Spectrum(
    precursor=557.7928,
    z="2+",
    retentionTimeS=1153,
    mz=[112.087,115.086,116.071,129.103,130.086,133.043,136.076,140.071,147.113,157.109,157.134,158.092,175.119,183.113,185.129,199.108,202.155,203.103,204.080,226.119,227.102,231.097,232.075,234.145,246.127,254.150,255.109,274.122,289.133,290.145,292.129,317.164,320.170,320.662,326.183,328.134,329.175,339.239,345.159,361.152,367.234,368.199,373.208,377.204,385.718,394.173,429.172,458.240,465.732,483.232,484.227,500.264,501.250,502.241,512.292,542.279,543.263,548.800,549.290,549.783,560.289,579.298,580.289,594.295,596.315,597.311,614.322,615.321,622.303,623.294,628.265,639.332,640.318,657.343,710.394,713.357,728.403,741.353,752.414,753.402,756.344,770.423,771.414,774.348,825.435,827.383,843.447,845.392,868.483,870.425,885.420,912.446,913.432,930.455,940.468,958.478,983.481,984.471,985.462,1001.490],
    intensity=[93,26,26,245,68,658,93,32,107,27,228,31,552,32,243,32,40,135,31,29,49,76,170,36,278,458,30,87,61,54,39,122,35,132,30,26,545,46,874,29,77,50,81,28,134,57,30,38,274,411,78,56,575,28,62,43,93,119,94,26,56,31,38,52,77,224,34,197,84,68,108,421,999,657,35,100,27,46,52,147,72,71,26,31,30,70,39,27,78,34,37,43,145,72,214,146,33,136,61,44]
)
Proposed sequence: IAC[Carbamidomethyl]LPGGRDR
Match confidence: almost certain, 99%
PTMs: carbamidomethylation on C3
Molecular formula: C45H79N17O14S
Theoretical neutral mass: 1113.5713 Da
Precursor error: -0.2 ppm
Explained intensity: 68%
Bonds covered: 7 of 9
Neutral mass: 1113.571 Da
Matched peaks: 640.318 = y6-NH3; 345.159 = b3; 133.043 = immonium C(cam); 657.343 = y6; 501.250 = y9²⁺; 175.119 = y1; 329.175 = y6²⁺; 639.332 = y6-H2O; 483.232 = internal PGGRD; 246.127 = internal C[Carbamidomethyl]L-CO; 465.732 = y8²⁺; 185.129 = b2; 157.134 = a2; 940.468 = b9; 232.075 = internal AC[Carbamidomethyl]; 753.402 = y7-NH3; 913.432 = y8-NH3; 984.471 = y9-NH3; 385.718 = y7²⁺; 320.662 = y6-NH3²⁺; 317.164 = a3; 112.087 = immonium R-NH3; 543.263 = y5-NH3; 274.122 = internal C[Carbamidomethyl]L; 930.455 = y8; 770.423 = y7; 560.289 = y5; 290.145 = y2; 752.414 = y7-H2O; 1001.490 = y9; 542.279 = y5-H2O; 912.446 = y8-H2O; 458.240 = b4; 320.170 = y6-H2O²⁺; 983.481 = y9-H2O; 158.092 = y1-NH3; 204.080 = internal AC[Carbamidomethyl]-CO; 825.435 = b8; 377.204 = y7-NH3²⁺; 157.109 = y1-H2O

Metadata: Experimental condition: run type: standard. Peptide fragmentation: HCD. The sample consists of synthetic peptides.